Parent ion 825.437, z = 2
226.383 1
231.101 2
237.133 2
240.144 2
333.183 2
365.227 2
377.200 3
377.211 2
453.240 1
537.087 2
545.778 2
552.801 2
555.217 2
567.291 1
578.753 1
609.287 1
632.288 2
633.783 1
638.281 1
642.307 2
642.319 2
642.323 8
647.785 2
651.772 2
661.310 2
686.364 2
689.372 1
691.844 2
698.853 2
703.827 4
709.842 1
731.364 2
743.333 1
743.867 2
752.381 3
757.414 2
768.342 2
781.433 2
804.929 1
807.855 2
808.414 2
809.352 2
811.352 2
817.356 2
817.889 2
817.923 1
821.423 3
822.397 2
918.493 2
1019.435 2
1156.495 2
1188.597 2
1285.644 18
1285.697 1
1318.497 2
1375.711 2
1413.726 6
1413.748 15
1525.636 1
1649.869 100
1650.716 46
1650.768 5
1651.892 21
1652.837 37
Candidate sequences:
* HVKPSASNPQGGITEK | 90%
PTMs: none
Elemental formula: C70H116N22O24
Calculated monoisotopic mass: 1648.8533 Da
Share of listed intensity explained: 13%
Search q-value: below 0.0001
Protein's organism: Chryseobacterium nematophagum
Neutral mass: 1648.859 Da
Peaks accounted for: 237.133: b2, 365.227: b3, 377.200: y3, 689.372: b7-H2O, 698.853: y14-NH3++, 743.867: b15-NH3++, 752.381: b15++, 821.423: b8, 918.493: b9, 1188.597: y12, 1285.644: y13, 1413.726: y14

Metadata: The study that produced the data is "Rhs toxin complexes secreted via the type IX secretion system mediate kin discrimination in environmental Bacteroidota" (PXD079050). Sample organism: Chryseobacterium nematophagum. Proteolysis was carried out with trypsin. The data come from timsTOF HT.